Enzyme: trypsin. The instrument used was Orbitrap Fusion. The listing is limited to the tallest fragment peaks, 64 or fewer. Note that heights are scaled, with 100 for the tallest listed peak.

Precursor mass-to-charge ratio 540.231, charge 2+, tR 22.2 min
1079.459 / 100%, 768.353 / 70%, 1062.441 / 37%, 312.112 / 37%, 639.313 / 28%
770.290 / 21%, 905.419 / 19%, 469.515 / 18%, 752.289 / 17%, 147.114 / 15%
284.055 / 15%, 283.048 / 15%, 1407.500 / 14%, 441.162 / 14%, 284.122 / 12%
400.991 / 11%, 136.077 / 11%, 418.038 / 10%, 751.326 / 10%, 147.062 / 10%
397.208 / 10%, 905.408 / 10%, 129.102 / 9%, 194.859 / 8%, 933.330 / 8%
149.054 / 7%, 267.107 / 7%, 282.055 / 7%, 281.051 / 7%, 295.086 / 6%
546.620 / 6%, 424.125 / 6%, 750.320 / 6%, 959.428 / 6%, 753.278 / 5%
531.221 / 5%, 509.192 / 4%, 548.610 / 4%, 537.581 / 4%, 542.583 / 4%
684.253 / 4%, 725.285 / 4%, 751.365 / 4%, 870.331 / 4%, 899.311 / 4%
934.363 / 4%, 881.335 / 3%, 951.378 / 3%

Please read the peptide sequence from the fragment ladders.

The precursor ion (m/z 540.231, charge 2+) has a neutral mass of 1078.447 Da.

We read the y series from the C-terminus, starting from water plus a proton (19.018):
y1 147.114: +128.096 = K
y3 397.208: +250.094 = perhaps S + Y (order unknown)
y? 639.313: +242.105 = perhaps N + Q (order unknown)
y? 768.353: +129.040 = E
y? 905.408: +137.055 = H
Last y ion to MH+: 174.05 = possibly S + S

From a start of one proton (1.007), the b ions read from the N-terminal end:
b? 312.112: +311.105 = residues not identified by this step
b? 441.162: +129.050 = E
b? 770.290: +329.128 = residues not identified by this step
Going from the last b ion to the whole peptide (MH+ minus water): 291.15 = perhaps K + Y (order unknown)

Between the cleavages of b 770.290 and y 397.208, by the precursor mass: 87.04 = S
Between the cleavages of b 770.290 and y 147.114, by the precursor mass: 163.06 = Y

That gives [gap 174.05]HE[gap 242.105]SYK; these steps do not settle the rest.

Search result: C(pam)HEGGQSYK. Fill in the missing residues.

174.05: C(pam), 174.046 by calculation
242.105: GGQ, 242.102 by calculation
The whole peptide comes to 1078.450 Da, against 1078.447 measured.

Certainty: 0.90
Matched peaks:
  1079.46 precursor
  768.35 y7
  312.11 b2
  639.31 y6
  770.29 b7
  752.29 b7-H2O
  147.11 y1
  441.16 b3
  284.12 a2
  136.08 immonium Y
  751.33 y7-NH3
  147.06 a1
  397.21 y3
  905.41 y8
  129.10 y1-H2O
  267.11 internal HE
  531.22 precursor-H2O(2+)